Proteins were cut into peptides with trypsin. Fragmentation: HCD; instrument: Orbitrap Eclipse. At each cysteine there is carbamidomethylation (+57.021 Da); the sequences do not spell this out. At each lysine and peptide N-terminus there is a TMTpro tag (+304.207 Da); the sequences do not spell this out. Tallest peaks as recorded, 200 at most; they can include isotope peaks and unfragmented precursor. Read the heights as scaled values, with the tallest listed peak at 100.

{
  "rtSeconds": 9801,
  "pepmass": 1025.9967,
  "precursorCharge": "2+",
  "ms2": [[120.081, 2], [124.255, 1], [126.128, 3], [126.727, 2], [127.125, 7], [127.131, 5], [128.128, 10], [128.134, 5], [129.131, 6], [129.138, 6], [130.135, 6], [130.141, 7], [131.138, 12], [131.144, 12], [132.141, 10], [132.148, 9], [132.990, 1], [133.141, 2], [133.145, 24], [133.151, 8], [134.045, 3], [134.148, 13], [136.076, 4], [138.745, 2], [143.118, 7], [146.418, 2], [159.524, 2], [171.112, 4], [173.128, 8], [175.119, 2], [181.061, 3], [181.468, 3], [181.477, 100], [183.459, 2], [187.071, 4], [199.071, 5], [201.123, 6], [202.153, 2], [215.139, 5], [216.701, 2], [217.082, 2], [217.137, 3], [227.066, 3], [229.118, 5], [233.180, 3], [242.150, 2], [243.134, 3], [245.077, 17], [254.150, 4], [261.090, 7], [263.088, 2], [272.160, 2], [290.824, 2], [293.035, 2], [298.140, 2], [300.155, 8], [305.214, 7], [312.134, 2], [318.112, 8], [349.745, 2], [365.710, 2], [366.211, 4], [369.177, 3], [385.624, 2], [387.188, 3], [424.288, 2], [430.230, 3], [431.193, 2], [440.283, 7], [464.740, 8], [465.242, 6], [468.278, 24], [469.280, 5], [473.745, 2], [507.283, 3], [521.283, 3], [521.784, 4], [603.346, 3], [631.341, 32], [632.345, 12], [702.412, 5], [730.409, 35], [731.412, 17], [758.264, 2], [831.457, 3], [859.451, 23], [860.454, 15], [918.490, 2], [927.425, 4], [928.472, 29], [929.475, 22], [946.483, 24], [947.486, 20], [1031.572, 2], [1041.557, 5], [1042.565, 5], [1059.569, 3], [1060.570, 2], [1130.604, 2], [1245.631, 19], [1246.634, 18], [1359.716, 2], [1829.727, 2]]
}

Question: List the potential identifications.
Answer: YYVESIADLMEGLED
Posterior probability: 0.99

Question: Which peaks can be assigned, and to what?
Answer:
m/z 126.13: reporter ion
m/z 127.13: reporter ion
m/z 127.13: reporter ion
m/z 128.13: reporter ion
m/z 128.13: reporter ion
m/z 129.13: reporter ion
m/z 129.14: reporter ion
m/z 130.14: reporter ion
m/z 130.14: reporter ion
m/z 131.14: reporter ion
m/z 131.14: reporter ion
m/z 132.14: reporter ion
m/z 132.15: reporter ion
m/z 133.14: reporter ion
m/z 133.15: reporter ion
m/z 133.15: reporter ion
m/z 134.15: reporter ion
m/z 136.08: imm. Y
m/z 143.12: int. GL-CO
m/z 171.11: int. GL
m/z 173.13: int. SI-CO
m/z 187.07: int. AD
m/z 199.07: int. ES-H2O
m/z 201.12: int. SI
m/z 215.14: int. LE-CO
m/z 217.08: int. ES
m/z 229.12: int. VE
m/z 243.13: int. LE
m/z 245.08: y2-H2O
m/z 254.15: int. SIA-H2O
m/z 261.09: int. ME
m/z 263.09: y2
m/z 272.16: int. SIA
m/z 300.16: int. IAD
m/z 305.21: cleaved tag
m/z 318.11: int. MEG
m/z 387.19: int. SIAD
m/z 431.19: int. ADLM
m/z 440.28: a1
m/z 468.28: b1
m/z 469.28: b1 M+1
m/z 603.35: a2
m/z 631.34: b2
m/z 632.35: b2 M+1
m/z 702.41: a3
m/z 730.41: b3
m/z 731.41: b3 M+1
m/z 831.46: a4
m/z 859.45: b4
m/z 860.45: b4 M+1
m/z 918.49: a5
m/z 928.47: b5-H2O
m/z 929.48: b5-H2O M+1
m/z 946.48: b5
m/z 947.49: b5 M+1
m/z 1031.57: a6
m/z 1041.56: b6-H2O
m/z 1042.57: b6-H2O M+1
m/z 1059.57: b6
m/z 1060.57: b6 M+1
m/z 1130.60: b7
m/z 1245.63: b8
m/z 1246.63: b8 M+1